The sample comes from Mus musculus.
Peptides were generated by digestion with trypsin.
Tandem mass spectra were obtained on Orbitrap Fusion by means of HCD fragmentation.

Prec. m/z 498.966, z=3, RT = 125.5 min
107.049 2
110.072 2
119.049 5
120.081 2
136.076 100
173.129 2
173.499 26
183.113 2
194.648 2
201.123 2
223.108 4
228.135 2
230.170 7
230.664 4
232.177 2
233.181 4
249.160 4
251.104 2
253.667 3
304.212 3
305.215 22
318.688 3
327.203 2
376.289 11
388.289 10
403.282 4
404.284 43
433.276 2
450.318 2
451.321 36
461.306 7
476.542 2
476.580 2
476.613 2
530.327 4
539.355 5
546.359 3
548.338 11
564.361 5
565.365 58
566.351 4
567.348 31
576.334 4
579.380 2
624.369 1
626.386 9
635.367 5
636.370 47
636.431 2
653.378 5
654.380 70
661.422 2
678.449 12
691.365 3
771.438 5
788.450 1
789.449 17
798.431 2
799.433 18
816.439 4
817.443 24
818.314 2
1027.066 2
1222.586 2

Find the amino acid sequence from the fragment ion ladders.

The precursor ion at m/z 498.966 carries charge 3+, so its neutral mass is 1493.876 Da.

Series: y; read from: C-terminus; start: water plus a proton (19.018):
y1 451.321: +432.303 = K(+304.21)
y2 565.365: +114.044 = N
y3 678.449: +113.084 = L/I
What remains between the final y ion and the whole peptide (MH+)? 816.43 = a gap (residues unknown)

From the N-terminus, the b series, with one proton (1.007) as its origin:
b1 404.284: +403.277 = V with the terminal +304.21
b2 567.348: +163.064 = Y
b3 654.380: +87.032 = S
b4 817.443: +163.063 = Y
Gap between the last b ion and the whole peptide (MH+, less water): 659.43 = a gap (residues unknown)

The assignment is [TMTpro]-VYSYLNK[TMTpro], and calculation gives its mass as 1493.874 Da. These steps cannot tell L from I.

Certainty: very strong, 99%
Fragment ions:
136.076 → Y immonium
223.108 → internal YS-CO
228.135 → internal LN
251.104 → internal YS
305.215 → whole tag
376.289 → a1
404.284 → b1
451.321 → y1
539.355 → a2
548.338 → y2-NH3
565.365 → y2
567.348 → b2
626.386 → a3
636.370 → b3-H2O
654.380 → b3
661.422 → y3-NH3
678.449 → y3
789.449 → a4
799.433 → b4-H2O
817.443 → b4